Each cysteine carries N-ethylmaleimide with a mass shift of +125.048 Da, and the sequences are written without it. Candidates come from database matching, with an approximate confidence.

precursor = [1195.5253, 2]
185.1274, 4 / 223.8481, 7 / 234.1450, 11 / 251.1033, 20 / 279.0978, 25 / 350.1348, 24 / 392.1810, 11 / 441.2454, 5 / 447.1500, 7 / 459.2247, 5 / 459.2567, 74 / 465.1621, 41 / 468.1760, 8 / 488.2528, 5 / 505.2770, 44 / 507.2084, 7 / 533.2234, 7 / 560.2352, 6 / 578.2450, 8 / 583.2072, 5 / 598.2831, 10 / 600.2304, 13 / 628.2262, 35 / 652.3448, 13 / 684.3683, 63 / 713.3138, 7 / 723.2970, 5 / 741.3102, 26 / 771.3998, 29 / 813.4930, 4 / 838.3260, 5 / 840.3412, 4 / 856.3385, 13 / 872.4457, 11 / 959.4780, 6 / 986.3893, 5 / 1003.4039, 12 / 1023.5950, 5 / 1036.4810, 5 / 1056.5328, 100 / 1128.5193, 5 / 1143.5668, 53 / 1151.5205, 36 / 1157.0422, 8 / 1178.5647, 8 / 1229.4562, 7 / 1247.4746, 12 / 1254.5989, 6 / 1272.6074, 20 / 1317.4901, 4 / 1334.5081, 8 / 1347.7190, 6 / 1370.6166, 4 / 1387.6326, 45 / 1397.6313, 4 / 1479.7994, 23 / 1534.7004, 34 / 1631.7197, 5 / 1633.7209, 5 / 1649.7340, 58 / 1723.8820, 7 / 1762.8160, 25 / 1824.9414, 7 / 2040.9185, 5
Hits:
  DYADYLDFDESPSTSPQPQSK [0.99]
Modifications: none; Elemental formula: C104H148N24O41; Calculated monoisotopic mass: 2389.0234 Da; Precursor mass error: +5.3 ppm; Intensity explained: 77%; Cleavages seen: 16 of 20; Observed mass: 2389.036 Da; Order taken from the database: D1-Y2, P16-Q17, P18-Q19, S20-K21
Identified fragments:
  234.1450 y2
  251.1033 a2
  279.0978 b2
  350.1348 b3
  392.1810 int DYL
  441.2454 y4-H2O
  447.1500 b4-H2O
  459.2567 y4
  465.1621 b4
  507.2084 int DYLD
  598.2831 int PSTSPQ
  600.2304 a5
  628.2262 b5
  684.3683 y6
  713.3138 a6
  723.2970 b6-H2O
  741.3102 b6
  771.3998 y7
  838.3260 b7-H2O
  856.3385 b7
  872.4457 y8
  959.4780 y9
  1003.4039 b8
  1056.5328 y10
  1143.5668 y11
  1229.4562 b10-H2O
  1247.4746 b10
  1254.5989 y12-H2O
  1272.6074 y12
  1334.5081 b11
  1370.6166 y13-NH3
  1387.6326 y13
  1534.7004 y14
  1631.7197 y15-H2O
  1649.7340 y15
  1762.8160 y16
  2040.9185 y18

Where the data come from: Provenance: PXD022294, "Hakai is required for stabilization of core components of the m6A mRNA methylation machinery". Species: Drosophila melanogaster. Recorded for this sample: strain: S2R+; material: cells; silac mix: Hakai knockdown (heavy) vs lacZ control knockdown (light), forward. Digestion was done with trypsin. Acquisition details: instrument Q Exactive Plus, fragmentation HCD.